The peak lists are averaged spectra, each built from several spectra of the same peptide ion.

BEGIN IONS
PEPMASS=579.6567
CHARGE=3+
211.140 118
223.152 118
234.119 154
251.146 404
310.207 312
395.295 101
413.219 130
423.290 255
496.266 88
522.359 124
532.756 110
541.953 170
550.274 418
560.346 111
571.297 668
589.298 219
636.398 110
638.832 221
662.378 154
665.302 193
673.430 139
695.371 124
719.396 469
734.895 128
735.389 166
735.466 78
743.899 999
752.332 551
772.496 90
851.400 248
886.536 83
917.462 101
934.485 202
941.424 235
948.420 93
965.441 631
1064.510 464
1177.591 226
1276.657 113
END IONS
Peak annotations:
211.14  int. PL
223.15  a2
251.15  b2
310.21  int. PLV
413.22  y3
423.29  int. PLVI
496.27  y13+++
522.36  int. PLVIV
532.76  y9++
541.95  y14+++
550.27  y4
560.35  b5
589.30  y10++
636.40  int. PLVIVN
638.83  y11++
665.30  y5
673.43  b6
695.37  y12++
734.90  y13-H2O++
735.39  y13-NH3++
743.90  y13++
752.33  y6
772.50  b7
851.40  y7
886.54  b8
948.42  y8-NH3
965.44  y8
1064.51  y9
1177.59  y10
1276.66  y11
First choice: LHPLVIVNVSDHHTR, 99%
Modifications: none | Calculated monoisotopic mass: 1735.9482 Da | Intensity explained: 77% | Order taken from the database: H13-R15

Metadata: The sample analysed here came from Zea mays. Fragmentation used: CID.